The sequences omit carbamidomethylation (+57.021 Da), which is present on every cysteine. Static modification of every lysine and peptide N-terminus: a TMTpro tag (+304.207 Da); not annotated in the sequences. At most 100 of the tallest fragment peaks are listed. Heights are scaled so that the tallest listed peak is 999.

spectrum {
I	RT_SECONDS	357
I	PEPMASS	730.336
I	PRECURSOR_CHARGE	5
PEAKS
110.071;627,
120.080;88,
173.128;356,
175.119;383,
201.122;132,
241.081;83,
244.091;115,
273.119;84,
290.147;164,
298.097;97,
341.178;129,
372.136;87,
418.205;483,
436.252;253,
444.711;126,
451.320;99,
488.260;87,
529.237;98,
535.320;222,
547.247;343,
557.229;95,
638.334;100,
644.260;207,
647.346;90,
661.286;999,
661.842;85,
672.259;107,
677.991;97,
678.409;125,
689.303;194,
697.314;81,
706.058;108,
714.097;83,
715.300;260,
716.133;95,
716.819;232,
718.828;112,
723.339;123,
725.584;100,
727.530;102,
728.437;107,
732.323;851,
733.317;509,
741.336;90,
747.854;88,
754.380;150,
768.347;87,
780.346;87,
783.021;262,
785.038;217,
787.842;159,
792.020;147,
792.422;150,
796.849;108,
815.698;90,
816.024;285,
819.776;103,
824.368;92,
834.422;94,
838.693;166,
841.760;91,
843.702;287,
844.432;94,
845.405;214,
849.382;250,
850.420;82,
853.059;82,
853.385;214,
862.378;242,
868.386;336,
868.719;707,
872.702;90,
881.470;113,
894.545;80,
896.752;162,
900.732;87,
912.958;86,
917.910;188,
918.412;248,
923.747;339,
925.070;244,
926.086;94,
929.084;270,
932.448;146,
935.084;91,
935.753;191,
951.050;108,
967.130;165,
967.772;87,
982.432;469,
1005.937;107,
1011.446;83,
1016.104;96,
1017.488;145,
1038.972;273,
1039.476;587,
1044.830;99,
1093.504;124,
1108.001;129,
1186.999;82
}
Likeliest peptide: MVQEQCCHSQLEELHCATGISLANEQDR
Certainty: firm
Modified residues: only the fixed ones; Molecular formula: C141[13C]7H240N44[15N]2O53S4; Monoisotopic mass: 3646.6557 Da; Matched intensity: 54%; Cleavages seen: 21 of 27; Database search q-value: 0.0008; Taxon: Homo sapiens; Precursor neutral mass: 3646.644 Da
Peaks accounted for:
175.119 → y1
290.147 → y2
418.205 → y3
547.247 → y4
661.286 → y5
732.323 → y6
845.405 → y7
932.448 → y8
436.252 → b1
535.320 → b2
792.422 → b4
689.303 → b8^2+
796.849 → b10^2+
853.385 → b11^2+
917.910 → b12^2+
982.432 → b13^2+
1038.972 → b14^2+
792.020 → b16^3+
815.698 → b17^3+
849.382 → b18^3+
868.386 → b19^3+
935.084 → b21^3+
273.119 → y2-17
529.237 → y4-18
644.260 → y5-17
715.300 → y6-17
787.842 → b10-18^2+
173.128 → IS-28 internal
201.122 → IS internal
244.091 → NE internal
298.097 → CH internal
110.071 → imm. H
868.719 → b19^3+ M+1
918.412 → b12^2+ M+1
1039.476 → b14^2+ M+1

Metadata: This sample is of Homo sapiens origin. Digestion was done with trypsin. Note that the data were acquired on Orbitrap Astral with HCD fragmentation.